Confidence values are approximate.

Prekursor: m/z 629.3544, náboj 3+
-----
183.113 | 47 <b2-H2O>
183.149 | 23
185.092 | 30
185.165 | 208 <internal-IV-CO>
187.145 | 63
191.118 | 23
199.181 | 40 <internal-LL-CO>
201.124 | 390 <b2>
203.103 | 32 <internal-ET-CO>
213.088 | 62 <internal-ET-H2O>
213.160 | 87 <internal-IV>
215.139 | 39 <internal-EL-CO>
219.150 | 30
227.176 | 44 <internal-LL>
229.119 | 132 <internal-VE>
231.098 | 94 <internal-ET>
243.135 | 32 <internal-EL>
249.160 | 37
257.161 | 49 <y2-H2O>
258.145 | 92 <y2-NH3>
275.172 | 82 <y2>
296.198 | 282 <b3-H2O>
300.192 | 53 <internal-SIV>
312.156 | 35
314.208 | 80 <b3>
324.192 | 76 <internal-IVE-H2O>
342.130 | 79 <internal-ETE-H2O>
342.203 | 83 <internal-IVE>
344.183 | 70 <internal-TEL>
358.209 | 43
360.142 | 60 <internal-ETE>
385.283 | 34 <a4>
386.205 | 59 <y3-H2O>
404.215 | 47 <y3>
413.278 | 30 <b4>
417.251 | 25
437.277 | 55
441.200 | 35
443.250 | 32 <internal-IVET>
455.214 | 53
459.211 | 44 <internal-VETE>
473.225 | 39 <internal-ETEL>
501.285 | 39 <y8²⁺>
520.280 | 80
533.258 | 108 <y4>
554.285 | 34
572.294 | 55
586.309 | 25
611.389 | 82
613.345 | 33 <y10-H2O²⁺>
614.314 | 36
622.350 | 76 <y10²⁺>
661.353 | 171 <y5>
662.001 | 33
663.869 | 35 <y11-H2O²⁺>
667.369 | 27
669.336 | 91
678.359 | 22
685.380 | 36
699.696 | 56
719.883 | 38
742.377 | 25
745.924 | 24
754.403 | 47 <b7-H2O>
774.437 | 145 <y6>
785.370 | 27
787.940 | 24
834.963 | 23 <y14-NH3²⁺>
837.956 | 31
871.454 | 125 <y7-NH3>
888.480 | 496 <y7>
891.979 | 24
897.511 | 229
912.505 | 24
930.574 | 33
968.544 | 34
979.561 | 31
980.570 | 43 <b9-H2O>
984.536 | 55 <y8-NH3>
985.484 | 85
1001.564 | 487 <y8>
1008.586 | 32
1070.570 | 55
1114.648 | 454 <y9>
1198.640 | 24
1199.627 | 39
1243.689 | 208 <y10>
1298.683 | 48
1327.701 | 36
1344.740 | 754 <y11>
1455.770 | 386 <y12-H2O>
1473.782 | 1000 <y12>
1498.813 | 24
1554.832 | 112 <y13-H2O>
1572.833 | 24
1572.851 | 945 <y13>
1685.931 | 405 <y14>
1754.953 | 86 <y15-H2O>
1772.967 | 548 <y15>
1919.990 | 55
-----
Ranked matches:
1) LSIVETELLNLKEEQK, probability 0.99
Mods: none; Theoretical neutral mass: 1885.0408 Da; Error: +0.3 ppm; Intensity explained: 82%; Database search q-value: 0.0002; Species: Saccharomyces cerevisiae

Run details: Sample species: Saccharomyces cerevisiae. The sample: material: affinity pull-down eluate. Protease used: trypsin. Which instrument? Orbitrap Fusion Lumos. Fragment m/z values are singly charged equivalents where a charge could be assigned, and as recorded otherwise.